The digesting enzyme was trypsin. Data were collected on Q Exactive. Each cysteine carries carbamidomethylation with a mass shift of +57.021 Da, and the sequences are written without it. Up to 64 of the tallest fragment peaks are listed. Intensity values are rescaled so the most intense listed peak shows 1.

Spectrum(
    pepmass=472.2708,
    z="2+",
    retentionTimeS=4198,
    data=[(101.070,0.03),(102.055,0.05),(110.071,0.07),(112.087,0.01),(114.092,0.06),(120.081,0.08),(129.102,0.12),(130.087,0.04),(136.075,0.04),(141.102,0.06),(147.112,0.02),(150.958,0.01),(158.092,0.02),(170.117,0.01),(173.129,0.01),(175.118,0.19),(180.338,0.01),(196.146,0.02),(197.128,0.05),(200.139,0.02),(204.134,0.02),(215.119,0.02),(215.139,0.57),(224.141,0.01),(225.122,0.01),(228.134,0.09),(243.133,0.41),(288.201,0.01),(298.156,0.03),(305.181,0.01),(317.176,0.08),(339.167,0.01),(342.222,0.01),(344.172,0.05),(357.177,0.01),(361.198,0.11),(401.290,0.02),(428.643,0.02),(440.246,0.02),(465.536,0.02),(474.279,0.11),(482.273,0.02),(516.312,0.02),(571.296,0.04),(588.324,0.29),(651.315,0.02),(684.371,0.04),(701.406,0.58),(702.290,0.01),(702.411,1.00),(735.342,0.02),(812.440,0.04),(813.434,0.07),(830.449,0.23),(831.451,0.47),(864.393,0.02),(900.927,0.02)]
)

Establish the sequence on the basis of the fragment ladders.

The precursor is at m/z 472.2708, its charge is 2+, and its neutral mass is 942.527 Da.

Starting from water plus a proton (19.018), the y series reads from the C-terminus:
y1 175.118: +156.100 = R
y2 361.198: +186.080 = W
y3 474.279: +113.081 = L/I
y4 588.324: +114.045 = N
y5 701.406: +113.082 = L/I
y6 830.449: +129.043 = E
The last y ion falls 113.09 short of MH+, which corresponds to L/I

With a calculated mass of 942.529 Da, IELNLWR is the matched peptide. The mass differences alone cannot distinguish L from I.

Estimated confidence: firm
Peak assignments: 175.118 y1, 361.198 y2, 474.279 y3, 588.324 y4, 701.406 y5, 830.449 y6, 243.133 b2, 158.092 y1-NH3, 344.172 y2-NH3, 571.296 y4-NH3, 812.440 y6-H2O, 225.122 b2-H2O, 215.139 a2, 200.139 LN-CO internal, 228.134 LN internal, 339.167 ELN-H2O internal, 357.177 ELN internal, 102.055 imm E, 112.087 imm R-NH3